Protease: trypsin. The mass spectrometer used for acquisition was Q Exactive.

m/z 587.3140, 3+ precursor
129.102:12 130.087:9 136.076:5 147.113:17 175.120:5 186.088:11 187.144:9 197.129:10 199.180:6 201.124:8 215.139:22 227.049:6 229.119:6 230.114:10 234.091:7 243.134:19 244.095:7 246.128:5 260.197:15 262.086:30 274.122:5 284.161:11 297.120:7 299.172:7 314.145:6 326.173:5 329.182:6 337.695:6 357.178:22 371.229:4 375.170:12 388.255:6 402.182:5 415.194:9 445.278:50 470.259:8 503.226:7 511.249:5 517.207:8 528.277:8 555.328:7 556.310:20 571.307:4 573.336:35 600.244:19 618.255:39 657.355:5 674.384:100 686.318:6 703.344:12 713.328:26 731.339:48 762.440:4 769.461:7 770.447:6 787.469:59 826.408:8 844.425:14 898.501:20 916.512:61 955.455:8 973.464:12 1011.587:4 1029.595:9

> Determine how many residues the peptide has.
It contains 16 residues.

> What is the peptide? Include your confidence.
TC(+57.02)LGADLLELTQGQLK
Posterior probability: 99%
Not ruled out: none found

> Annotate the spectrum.
y1 +K 147.113, y2 +L 260.197, y3 +Q 388.255, y4 +G 445.278, y5 +Q 573.336, y6 +T 674.384, y6++ 337.695, y7 +L 787.469, y8 +E 916.512, y9 +L 1029.595, b2 +TC(+57.02) 262.086, b3 +L 375.170, b5 +GA 503.226, b6 +D 618.255, b7 +L 731.339, b8 +L 844.425, b9 +E 973.464, y1-H2O 129.102, y1-NH3 130.087, y3-NH3 371.229, y5-NH3 556.310, y6-NH3 657.355, y6-NH3++ 329.182, y7-H2O 769.461, y7-NH3 770.447, y8-H2O 898.501, y9-H2O 1011.587, b6-H2O 600.244, b7-H2O 713.328, b8-H2O 826.408, b9-H2O 955.455, a2 234.091, a7 703.344, QG internal 186.088, LT-CO internal 187.144, LT-H2O internal 197.129, DL-CO internal 201.124, LT internal 215.139, DL internal 229.119, TQ internal 230.114, LE internal 243.134, GAD internal 244.095, C(+57.02)L-CO internal 246.128, C(+57.02)L internal 274.122, GQL internal 299.172, QGQ internal 314.145, LGAD internal 357.178, C(+57.02)LGA internal 402.182, TQGQ internal 415.194